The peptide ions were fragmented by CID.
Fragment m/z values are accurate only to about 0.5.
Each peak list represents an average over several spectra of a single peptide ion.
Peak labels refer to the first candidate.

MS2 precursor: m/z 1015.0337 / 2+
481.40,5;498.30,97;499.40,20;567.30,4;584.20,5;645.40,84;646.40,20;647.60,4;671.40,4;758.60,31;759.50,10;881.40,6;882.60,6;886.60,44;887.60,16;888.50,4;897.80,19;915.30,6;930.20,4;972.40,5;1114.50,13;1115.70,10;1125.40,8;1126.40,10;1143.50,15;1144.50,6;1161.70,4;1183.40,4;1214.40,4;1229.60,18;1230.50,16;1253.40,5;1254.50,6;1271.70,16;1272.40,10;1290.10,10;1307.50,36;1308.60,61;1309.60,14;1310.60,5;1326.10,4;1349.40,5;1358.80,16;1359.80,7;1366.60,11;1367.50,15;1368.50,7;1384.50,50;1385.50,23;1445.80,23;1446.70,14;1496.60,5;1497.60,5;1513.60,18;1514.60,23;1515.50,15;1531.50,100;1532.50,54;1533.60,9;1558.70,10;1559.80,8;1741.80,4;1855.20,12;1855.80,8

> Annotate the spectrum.
y4-NH3	481.40
y4	498.30
y4 isotope	499.40
b6-NH3	567.30
b6	584.20
y5	645.40
y5 isotope	646.40
b7	671.40
y6	758.60
y6 isotope	759.50
y7	886.60
y7 isotope	887.60
b9	915.30
y16++	930.20
y9	1114.50
y9 isotope	1115.70
b11-H2O	1125.40
b11-NH3	1126.40
b11	1143.50
b11 isotope	1144.50
y10	1229.60
y10 isotope	1230.50
b12-H2O	1253.40
b12-NH3	1254.50
b12	1271.70
y11	1358.80
y11 isotope	1359.80
b13-H2O	1366.60
b13-NH3	1367.50
b13-NH3 isotope	1368.50
b13	1384.50
b13 isotope	1385.50
y12	1445.80
y12 isotope	1446.70
b14-H2O	1513.60
b14-NH3	1514.60
b14-NH3 isotope	1515.50
b14	1531.50
b14 isotope	1532.50
y13	1558.70
y13 isotope	1559.80
b16	1741.80

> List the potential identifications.
AVNGELSEDDIQLFPLLR
Probability: 99%

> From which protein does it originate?
Glutaredoxin 2 (grxB, P0AC59), residues 163 to 180.

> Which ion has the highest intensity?
m/z 1531.50 is labelled b14, which refers to the first 14 residues (AVNGELSEDDIQLF), charge 1+.

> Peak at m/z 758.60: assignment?
The m/z 758.60 peak is y6, meaning the last 6 residues (LFPLLR), charge 1+.

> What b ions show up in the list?
b6, b7, b9, b11, b12, b13, b14 and b16.